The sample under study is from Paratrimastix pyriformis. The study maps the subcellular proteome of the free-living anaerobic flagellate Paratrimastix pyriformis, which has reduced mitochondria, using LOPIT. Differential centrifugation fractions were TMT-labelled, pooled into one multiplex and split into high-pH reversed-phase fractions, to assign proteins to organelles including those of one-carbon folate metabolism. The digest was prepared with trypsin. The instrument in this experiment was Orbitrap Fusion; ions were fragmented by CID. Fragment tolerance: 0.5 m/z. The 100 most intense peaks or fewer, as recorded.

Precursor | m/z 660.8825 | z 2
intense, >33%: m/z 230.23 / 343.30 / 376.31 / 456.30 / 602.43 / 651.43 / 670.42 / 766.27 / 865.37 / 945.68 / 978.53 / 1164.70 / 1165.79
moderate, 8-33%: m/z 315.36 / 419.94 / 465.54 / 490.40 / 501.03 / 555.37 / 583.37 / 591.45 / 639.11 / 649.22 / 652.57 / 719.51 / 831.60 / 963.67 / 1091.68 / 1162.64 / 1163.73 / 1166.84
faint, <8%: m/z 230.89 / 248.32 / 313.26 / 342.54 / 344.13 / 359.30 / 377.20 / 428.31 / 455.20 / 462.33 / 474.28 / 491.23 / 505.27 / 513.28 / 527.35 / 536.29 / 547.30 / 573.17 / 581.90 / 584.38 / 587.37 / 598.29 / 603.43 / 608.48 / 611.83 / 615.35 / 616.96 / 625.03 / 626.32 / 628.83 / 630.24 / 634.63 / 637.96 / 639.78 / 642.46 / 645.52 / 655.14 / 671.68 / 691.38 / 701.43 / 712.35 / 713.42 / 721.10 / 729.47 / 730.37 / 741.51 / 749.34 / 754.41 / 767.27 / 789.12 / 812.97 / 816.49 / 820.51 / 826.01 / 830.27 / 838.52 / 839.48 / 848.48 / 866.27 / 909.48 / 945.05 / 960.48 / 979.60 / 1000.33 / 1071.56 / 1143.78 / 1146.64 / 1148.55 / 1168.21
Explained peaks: 376.31 = y(1)+ +K[TMT6plex] | 651.43 = y(3)+ +C[Carbamidomethyl]D | 766.27 = y(4)+ +D | 865.37 = y(5)+ +V | 978.53 = y(6)+ +L | 343.30 = b(1)+ +[TMT6plex]-I | 456.30 = b(2)+ +L | 555.37 = b(3)+ +V | 670.42 = b(4)+ +D | 359.30 = y(1)-NH3+ | 474.28 = y(2)-NH3+ | 749.34 = y(4)-NH3+ | 960.48 = y(6)-H2O+ | 315.36 = a(1)+ | 428.31 = a(2)+ | 527.35 = a(3)+ | 642.46 = a(4)+ | 377.20 = y(1)+ isotope | 652.57 = y(3)+ isotope | 767.27 = y(4)+ isotope | 866.27 = y(5)+ isotope | 979.60 = y(6)+ isotope
Peptide matches: {"[TMT6plex]-ILVDC[Carbamidomethyl]DK[TMT6plex]": 0.99}
Cleavages seen: 5 of 6; From protein: Suppressor of Mek1 (PAPYR_10055, A0ABQ8U9P0); Location: 734-740; Neutral mass: 1319.750 Da; Residues whose order the peaks leave open: C5-D6